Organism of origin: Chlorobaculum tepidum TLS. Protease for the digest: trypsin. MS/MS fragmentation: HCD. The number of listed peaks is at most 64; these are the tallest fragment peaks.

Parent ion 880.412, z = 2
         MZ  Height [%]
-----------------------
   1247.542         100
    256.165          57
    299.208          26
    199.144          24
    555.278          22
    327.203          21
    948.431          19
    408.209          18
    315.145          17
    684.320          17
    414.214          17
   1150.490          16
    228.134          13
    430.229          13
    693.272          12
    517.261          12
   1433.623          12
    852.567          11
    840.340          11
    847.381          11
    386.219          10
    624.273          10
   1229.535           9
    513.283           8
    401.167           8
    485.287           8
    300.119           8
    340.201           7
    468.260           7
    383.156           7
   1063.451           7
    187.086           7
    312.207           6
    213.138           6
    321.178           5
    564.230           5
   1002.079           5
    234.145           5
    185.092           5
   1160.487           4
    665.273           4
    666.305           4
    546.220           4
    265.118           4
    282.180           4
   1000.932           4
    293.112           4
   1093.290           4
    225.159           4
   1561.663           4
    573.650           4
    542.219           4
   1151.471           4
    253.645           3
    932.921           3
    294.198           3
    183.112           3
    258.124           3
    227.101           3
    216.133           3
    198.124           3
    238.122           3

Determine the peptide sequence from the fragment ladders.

In neutral form, the 2+ precursor at m/z 880.412 has a mass of 1758.809 Da.

y series from the C-terminal end, starting value H2O + H+ (19.018):
y2 234.145: +215.127 = a mass that would fit K + S
y3 321.178: +87.033 = S
y4 408.209: +87.031 = S
y5 555.278: +147.069 = F
y6 684.320: +129.042 = E
y7 847.381: +163.061 = Y
y8 948.431: +101.050 = T
y9 1063.451: +115.020 = D
y10 1150.490: +87.039 = S
y11 1247.542: +97.052 = P
y12 1433.623: +186.081 = W
Remainder from the last y ion to MH+: 326.19 = a gap (residues unknown)

b ladder, read from the N-terminal end, beginning with a proton (1.007):
b2 199.144: +198.137 = possibly V + V
b3 256.165: +57.021 = G
b4 327.203: +71.038 = A
b5 513.283: +186.080 = W

The steps fix <198.137>GAWPSDTYEFSS<215.127>, where a mass stands for residues that they leave open.

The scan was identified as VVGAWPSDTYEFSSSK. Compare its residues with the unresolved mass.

VV weighs 198.137, for the gap of 198.137.
SK weighs 215.127, for the gap of 215.127.
Total: 1758.810 Da calculated, 1758.809 Da from the precursor.

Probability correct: 99%
Fragment matches: 234.15 y2 +SK; 321.18 y3 +S; 408.21 y4 +S; 555.28 y5 +F; 684.32 y6 +E; 847.38 y7 +Y; 948.43 y8 +T; 1063.45 y9 +D; 1150.49 y10 +S; 1247.54 y11 +P; 624.27 y11²⁺; 1433.62 y12 +W; 199.14 b2 +VV; 256.17 b3 +G; 327.20 b4 +A; 513.28 b5 +W; 216.13 y2-H2O; 666.31 y6-H2O; 1229.54 y11-H2O; 299.21 a4; 485.29 a5; 185.09 int PS; 228.13 int VGA; 258.12 int AW; 265.12 int TY; 293.11 int YE; 300.12 int PSD; 315.15 int GAW; 401.17 int PSDT; 414.21 int VGAW; 564.23 int PSDTY; 693.27 int PSDTYE